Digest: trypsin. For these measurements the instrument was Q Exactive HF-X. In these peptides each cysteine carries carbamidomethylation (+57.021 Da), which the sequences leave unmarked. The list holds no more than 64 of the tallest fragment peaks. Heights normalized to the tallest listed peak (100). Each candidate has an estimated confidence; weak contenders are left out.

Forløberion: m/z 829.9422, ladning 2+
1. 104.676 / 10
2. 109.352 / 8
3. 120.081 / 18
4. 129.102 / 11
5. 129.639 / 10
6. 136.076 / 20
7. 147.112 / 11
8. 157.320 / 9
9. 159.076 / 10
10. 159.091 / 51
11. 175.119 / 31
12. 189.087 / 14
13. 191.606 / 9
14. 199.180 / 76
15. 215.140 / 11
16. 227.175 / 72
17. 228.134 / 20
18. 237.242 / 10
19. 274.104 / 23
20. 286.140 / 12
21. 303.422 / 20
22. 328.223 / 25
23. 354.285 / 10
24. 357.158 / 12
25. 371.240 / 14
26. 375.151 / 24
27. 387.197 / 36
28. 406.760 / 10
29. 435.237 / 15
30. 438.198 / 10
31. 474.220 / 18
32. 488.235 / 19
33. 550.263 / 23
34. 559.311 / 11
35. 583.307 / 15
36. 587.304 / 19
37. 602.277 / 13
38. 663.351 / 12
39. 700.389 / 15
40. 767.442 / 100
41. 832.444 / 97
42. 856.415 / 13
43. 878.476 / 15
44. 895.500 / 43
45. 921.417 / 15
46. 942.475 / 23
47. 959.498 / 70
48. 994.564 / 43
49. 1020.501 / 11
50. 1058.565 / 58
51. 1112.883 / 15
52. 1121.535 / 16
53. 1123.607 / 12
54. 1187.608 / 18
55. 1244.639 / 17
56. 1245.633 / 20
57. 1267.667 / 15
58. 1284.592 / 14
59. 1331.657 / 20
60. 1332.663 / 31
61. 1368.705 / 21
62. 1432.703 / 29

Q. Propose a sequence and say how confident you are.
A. ILTSGEVQPAIDM(+15.99)LR - 0.99

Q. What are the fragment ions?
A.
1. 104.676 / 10 unknown
2. 109.352 / 8 unknown
3. 120.081 / 18 unknown
4. 129.102 / 11 unknown
5. 129.639 / 10 unknown
6. 136.076 / 20 unknown
7. 147.112 / 11 unknown
8. 157.320 / 9 unknown
9. 159.076 / 10 unknown
10. 159.091 / 51 unknown
11. 175.119 / 31 y1
12. 189.087 / 14 unknown
13. 191.606 / 9 unknown
14. 199.180 / 76 a2
15. 215.140 / 11 unknown
16. 227.175 / 72 b2
17. 228.134 / 20 unknown
18. 237.242 / 10 unknown
19. 274.104 / 23 internal SGE
20. 286.140 / 12 internal GEV
21. 303.422 / 20 unknown
22. 328.223 / 25 b3
23. 354.285 / 10 unknown
24. 357.158 / 12 unknown
25. 371.240 / 14 y3-CH4SO
26. 375.151 / 24 internal TSGE
27. 387.197 / 36 unknown
28. 406.760 / 10 unknown
29. 435.237 / 15 y3
30. 438.198 / 10 unknown
31. 474.220 / 18 unknown
32. 488.235 / 19 unknown
33. 550.263 / 23 y4
34. 559.311 / 11 unknown
35. 583.307 / 15 b6-H2O
36. 587.304 / 19 unknown
37. 602.277 / 13 unknown
38. 663.351 / 12 y5
39. 700.389 / 15 b7
40. 767.442 / 100 y7-CH4SO
41. 832.444 / 97 unknown
42. 856.415 / 13 unknown
43. 878.476 / 15 unknown
44. 895.500 / 43 y8-CH4SO
45. 921.417 / 15 unknown
46. 942.475 / 23 y8-NH3
47. 959.498 / 70 y8
48. 994.564 / 43 y9-CH4SO
49. 1020.501 / 11 unknown
50. 1058.565 / 58 y9
51. 1112.883 / 15 unknown
52. 1121.535 / 16 unknown
53. 1123.607 / 12 y10-CH4SO
54. 1187.608 / 18 y10
55. 1244.639 / 17 y11
56. 1245.633 / 20 y11 isotope
57. 1267.667 / 15 y12-CH4SO
58. 1284.592 / 14 unknown
59. 1331.657 / 20 y12
60. 1332.663 / 31 y12 isotope
61. 1368.705 / 21 y13-CH4SO
62. 1432.703 / 29 y13

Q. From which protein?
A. Probable enoyl-CoA hydratase EchA3 (Enoyl hydrase) (Unsaturated acyl-CoA hydratase) (Crotonase) (echA3, I6Y8B5, Mycobacterium tuberculosis), residues 66 to 80.

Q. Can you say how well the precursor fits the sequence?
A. The mass error is -0.6 ppm, as the calculated m/z is 829.9427.

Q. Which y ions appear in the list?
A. y1, y3, y4, y5, y8, y9, y10, y11, y12 and y13.